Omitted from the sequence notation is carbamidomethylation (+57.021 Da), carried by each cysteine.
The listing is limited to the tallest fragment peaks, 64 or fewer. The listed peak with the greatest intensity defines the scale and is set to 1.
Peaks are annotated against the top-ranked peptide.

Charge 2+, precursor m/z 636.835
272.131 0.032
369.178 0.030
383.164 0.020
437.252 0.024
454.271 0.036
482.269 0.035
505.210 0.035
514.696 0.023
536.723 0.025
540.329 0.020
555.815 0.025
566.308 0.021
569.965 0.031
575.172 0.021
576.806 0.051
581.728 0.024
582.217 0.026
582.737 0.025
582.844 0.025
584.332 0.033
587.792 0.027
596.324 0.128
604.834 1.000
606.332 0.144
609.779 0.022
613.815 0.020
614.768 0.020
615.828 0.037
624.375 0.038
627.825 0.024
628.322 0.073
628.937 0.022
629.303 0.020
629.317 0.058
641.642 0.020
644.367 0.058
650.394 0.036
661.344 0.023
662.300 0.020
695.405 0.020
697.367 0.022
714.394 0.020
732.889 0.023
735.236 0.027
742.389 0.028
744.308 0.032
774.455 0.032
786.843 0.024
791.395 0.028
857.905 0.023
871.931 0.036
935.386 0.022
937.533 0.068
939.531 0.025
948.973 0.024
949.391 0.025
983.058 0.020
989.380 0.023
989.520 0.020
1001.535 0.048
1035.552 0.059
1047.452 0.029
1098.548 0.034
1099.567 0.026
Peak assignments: 644.367 [y5], 791.395 [y6], 1001.535 [y8], 272.131 [b2], 369.178 [b3], 482.269 [b4], 629.303 [b5], 742.389 [b6], 1098.548 [b9], 937.533 [y8-CH4SO], 454.271 [a4], 714.394 [a6], 604.834 [precursor-CH4SO(2+)], 627.825 [precursor-H2O(2+)], 628.322 [precursor-NH3(2+)]
Sequences that fit: {"RDPIM[Oxidation]ILQDR": 0.90}
Modified residues: oxidation on M5
Molecular formula: C53H93N17O17S
Monoisotopic mass: 1271.6656 Da
Matched intensity: 50%
Neutral mass: 1271.655 Da

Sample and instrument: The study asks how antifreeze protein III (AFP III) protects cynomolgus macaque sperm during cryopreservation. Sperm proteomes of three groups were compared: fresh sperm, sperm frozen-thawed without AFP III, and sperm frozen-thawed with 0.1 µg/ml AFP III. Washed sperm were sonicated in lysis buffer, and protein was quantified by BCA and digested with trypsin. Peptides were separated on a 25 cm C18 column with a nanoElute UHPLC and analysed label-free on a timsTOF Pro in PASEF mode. Conditions of this sample: organism: Macaca fascicularis; material: sperm. enzyme=trypsin. Note that the instrument was timsTOF Pro.